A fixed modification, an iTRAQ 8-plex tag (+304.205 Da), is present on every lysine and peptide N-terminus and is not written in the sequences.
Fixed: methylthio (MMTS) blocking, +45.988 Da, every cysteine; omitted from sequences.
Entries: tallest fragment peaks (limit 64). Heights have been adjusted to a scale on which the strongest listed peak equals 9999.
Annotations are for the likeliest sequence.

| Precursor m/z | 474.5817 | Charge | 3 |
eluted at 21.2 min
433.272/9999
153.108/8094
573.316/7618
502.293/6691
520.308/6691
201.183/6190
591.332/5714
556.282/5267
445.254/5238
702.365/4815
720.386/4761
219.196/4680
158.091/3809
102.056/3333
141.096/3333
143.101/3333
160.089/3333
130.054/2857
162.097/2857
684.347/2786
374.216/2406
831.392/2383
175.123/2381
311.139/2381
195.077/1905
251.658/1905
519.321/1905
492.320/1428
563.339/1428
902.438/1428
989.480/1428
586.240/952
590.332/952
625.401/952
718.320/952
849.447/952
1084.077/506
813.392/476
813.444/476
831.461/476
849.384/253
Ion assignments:
102.056  immonium E
158.091  y1-NH3
175.123  y1
374.216  y3
433.272  b1
445.254  y4
492.320  a2
502.293  b2-H2O
520.308  b2
556.282  y5-NH3
563.339  a3
573.316  y5
591.332  b3
684.347  y6-H2O
702.365  y6
720.386  b4
813.392  y7-H2O
831.392  y7
849.447  b5
902.438  y8
989.480  y9
Suggested sequence: QSAEEQAQAR (99%)
Modified residues: only the fixed ones
Chemical formula: C50[13C]7H96N19[15N]O22
Precursor mass error: +1.4 ppm
Matched intensity: 63%
Backbone bonds with an ion: 8 of 9
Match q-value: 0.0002
Source protein: Plectin (PLEC, Q15149)
Protein's organism: Homo sapiens
Order not shown by the fragments: Q8-A9

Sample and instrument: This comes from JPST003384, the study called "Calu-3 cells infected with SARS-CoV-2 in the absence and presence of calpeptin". Origin (species): Homo sapiens. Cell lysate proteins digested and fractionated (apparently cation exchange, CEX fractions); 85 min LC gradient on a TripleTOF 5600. Sample details: strain: Calu-3; material: cells. Digestion of the proteins employed trypsin. Instrument used: TripleTOF 5600.